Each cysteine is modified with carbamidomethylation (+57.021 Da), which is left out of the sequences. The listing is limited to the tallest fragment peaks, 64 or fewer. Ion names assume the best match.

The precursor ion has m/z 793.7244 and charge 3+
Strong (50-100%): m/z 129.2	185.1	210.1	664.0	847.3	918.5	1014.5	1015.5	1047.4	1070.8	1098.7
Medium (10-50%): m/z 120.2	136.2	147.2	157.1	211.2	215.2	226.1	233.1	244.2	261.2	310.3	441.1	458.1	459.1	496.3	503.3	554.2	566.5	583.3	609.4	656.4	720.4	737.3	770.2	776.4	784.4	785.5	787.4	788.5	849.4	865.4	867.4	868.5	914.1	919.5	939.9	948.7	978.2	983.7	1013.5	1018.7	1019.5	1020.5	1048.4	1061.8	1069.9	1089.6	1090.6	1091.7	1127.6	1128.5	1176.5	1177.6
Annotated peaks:
1047.4,y9
918.5,y8
847.3,y7
185.1,b2
1090.6,b10
157.1,a2
1019.5,b9
1176.5,y10
919.5,y8 13C
147.2,y1
1048.4,y9 13C
1091.7,b10 13C
261.2,y2
1177.6,y10 13C
1020.5,b9 13C
136.2,immonium Y
503.3,y4
Possible peptides:
* LASYLDKVQ(+0.98)ALEEANN(+0.98)DLENK [0.55]
* LASYLDKVQ(+0.98)ALEEAN(+0.98)NDLENK [0.40]
Protein: Keratin, type I cytoskeletal 9 (KRT9, P35527)
Species: Homo sapiens
Measured neutral mass: 2378.151 Da

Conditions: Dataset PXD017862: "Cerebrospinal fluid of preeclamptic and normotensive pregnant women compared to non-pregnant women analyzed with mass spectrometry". The sample derives from Homo sapiens. The study asks whether pregnancy-related proteins in cerebrospinal fluid are associated with preeclampsia. CSF collected at spinal anesthesia from preeclamptic women, normotensive pregnant women and non-pregnant women was compared by label-free proteomics. Protease: trypsin. Fragmentation: HCD; instrument: Orbitrap Fusion Lumos. Expect fragment mass errors of up to 0.5 m/z.